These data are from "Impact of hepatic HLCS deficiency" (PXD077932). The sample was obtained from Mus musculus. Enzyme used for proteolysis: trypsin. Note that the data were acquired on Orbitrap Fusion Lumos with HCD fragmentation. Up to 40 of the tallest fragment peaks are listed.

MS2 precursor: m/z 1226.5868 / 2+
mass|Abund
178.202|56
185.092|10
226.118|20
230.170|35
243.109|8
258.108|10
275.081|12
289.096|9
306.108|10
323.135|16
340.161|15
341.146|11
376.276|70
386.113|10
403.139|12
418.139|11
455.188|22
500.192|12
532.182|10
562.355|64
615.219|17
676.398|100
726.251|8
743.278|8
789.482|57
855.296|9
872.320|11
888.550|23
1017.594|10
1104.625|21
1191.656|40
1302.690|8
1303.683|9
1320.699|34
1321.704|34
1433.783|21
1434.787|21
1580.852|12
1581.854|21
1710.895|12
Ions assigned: 376.276 y1; 562.355 y2; 676.398 y3; 789.482 y4; 888.550 y5; 1017.594 y6; 1104.625 y7; 1191.656 y8; 1320.699 y9; 1433.783 y10; 1580.852 y11; 341.146 b3; 455.188 b4; 615.219 b5; 743.278 b6; 872.320 b7; 1302.690 y9-18; 1303.683 y9-17; 323.135 b3-18; 726.251 b6-17; 855.296 b7-17; 185.092 a2; 226.118 int PQ; 243.109 int QN; 258.108 int QE; 275.081 int NC(+57.02); 289.096 int C(+57.02)Q; 340.161 int PQN; 403.139 int QNC(+57.02); 418.139 int C(+57.02)QE; 500.192 int PQNC(+57.02); 532.182 int NC(+57.02)QE; 230.170 whole tag; 1321.704 y9 isotope; 1434.787 y10 isotope; 1581.854 y11 isotope
Likeliest peptide: DPQNC(+57.02)QEFLESSEVINWK(+229.16) (0.99)
Chemical formula: C104[13C]4H163N26[15N]O36S
Calculated mass: 2451.1579 Da
Precursor error: +0.5 ppm
Intensity explained: 90%
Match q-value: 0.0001
Protein: Glycine N-acyltransferase (Glyat, Q91XE0)
Species: Mus musculus
Neutral mass: 2451.159 Da
Residues the ladder does not order: D1-Q3